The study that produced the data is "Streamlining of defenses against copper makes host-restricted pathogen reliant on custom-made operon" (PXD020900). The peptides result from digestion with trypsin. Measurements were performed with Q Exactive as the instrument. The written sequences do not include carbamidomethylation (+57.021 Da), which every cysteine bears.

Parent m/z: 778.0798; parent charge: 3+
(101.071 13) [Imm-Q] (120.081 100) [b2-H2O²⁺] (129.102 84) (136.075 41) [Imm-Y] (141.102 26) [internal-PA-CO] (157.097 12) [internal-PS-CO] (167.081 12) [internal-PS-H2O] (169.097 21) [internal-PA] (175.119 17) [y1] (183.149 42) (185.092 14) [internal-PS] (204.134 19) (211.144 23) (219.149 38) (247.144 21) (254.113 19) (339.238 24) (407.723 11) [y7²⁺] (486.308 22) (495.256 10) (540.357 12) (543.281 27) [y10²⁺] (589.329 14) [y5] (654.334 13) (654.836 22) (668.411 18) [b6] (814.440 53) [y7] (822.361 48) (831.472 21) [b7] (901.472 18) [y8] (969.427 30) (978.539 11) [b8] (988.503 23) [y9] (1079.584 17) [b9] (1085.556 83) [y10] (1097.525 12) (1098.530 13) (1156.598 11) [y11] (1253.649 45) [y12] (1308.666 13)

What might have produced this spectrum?
KQLAVQYFTPAPSSPQALTER
Reliability: 0.99
Competing matches: nothing close
Likely interfering peptide: VFPLKFPDDYQGK [z=2] - 204.134: y2; 247.144: b2; 495.256: y4; 822.361: y7; 969.427: y8; 1097.525: y9